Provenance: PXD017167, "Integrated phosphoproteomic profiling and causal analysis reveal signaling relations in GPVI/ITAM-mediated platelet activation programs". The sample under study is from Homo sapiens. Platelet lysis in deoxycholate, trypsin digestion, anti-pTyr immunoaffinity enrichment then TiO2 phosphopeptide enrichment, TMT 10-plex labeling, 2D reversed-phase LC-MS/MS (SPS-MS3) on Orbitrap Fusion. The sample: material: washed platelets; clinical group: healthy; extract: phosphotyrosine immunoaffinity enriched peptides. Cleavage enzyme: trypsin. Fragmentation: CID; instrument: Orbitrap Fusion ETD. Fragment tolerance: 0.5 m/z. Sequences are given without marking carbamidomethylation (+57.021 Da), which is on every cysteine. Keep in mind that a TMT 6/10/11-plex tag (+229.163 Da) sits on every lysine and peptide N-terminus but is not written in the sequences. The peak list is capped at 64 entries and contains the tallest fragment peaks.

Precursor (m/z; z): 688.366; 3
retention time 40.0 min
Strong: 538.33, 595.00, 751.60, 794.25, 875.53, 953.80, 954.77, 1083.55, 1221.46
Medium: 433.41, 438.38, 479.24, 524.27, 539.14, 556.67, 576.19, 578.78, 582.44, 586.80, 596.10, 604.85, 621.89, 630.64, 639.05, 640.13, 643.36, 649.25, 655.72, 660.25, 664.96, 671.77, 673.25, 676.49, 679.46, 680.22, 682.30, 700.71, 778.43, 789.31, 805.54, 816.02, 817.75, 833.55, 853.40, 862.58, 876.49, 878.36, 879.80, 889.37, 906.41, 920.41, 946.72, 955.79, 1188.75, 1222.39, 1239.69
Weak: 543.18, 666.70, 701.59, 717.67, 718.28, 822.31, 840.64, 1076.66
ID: ERYGPNELPSEEGK
Assignment confidence: very high
Lower-ranked matches: none in contention
Elemental formula: C84[13C]8H145N21[15N]2O30; Cleavages seen: 6 of 13; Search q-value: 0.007; Protein: Sarcoplasmic/endoplasmic reticulum calcium ATPase 3 (ATP2A3, Q93084); Measured neutral mass: 2062.076 Da
Marked peaks:
433.41	y2
438.38	y6++
538.33	b7++
595.00	b8++
643.36	b9++
664.96	y10++
751.60	b11++
778.43	y5
816.02	b12++
875.53	y6
876.49	y6 13C
1188.75	b8